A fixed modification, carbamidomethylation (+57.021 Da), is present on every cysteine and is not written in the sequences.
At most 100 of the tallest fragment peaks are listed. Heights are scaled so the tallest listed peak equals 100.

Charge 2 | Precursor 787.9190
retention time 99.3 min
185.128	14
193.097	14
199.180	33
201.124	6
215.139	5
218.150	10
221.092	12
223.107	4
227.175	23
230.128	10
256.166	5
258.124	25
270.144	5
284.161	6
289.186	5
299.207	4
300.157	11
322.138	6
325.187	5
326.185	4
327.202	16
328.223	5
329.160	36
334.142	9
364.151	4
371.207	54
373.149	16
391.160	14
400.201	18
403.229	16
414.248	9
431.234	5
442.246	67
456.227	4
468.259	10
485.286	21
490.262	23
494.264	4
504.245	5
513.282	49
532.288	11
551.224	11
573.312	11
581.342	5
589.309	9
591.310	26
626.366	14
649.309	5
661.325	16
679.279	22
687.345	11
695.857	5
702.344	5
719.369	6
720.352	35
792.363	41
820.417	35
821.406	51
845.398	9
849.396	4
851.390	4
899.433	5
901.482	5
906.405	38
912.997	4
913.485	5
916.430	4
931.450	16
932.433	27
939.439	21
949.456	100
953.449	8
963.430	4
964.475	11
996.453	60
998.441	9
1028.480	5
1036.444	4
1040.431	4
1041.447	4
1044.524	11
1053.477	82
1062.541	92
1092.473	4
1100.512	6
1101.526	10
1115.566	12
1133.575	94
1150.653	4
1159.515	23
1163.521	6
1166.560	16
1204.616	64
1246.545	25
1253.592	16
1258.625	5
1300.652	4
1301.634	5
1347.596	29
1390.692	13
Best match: AIWAALQTQ(deam)TSNAAK, probability 0.95 or AIWAALQ(deam)TQTSNAAK, probability 0.05
The site of the modification is ambiguous.
Mods: deamidation on Q9; Molecular formula: C69H111N19O23; Error: +8.5 ppm; Intensity explained: 52%; Source protein: UDP-glucose:glycoprotein glucosyltransferase 1 (UGGT1, Q9NYU2); Protein's organism: Homo sapiens; Neutral mass: 1573.823 Da
Assignments for the leading candidate:
  218.150 y2
  289.186 y3
  403.229 y4
  490.262 y5
  591.310 y6
  720.352 y7
  821.406 y8
  949.456 y9
  1062.541 y10
  1133.575 y11
  1204.616 y12
  1390.692 y13
  695.857 y13^2+
  185.128 b2
  371.207 b3
  442.246 b4
  513.282 b5
  626.366 b6
  201.124 y2-NH3
  702.344 y7-H2O
  931.450 y9-H2O
  932.433 y9-NH3
  1044.524 y10-H2O
  1115.566 y11-H2O
  687.345 y13-NH3^2+
  414.248 a4
  485.286 a5
  230.128 internal-WA-CO
  256.166 internal-AAL
  258.124 internal-WA
  329.160 internal-WAA

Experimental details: Sample origin: Homo sapiens. Sample details: run type: fraction series; material: cell lysate tryptic digest; method: 2D SCX-RP UHPLC-MS/MS, long gradients; fraction: SCX 20 mM salt step. Cleavage enzyme: trypsin. How were the ions fragmented? By HCD.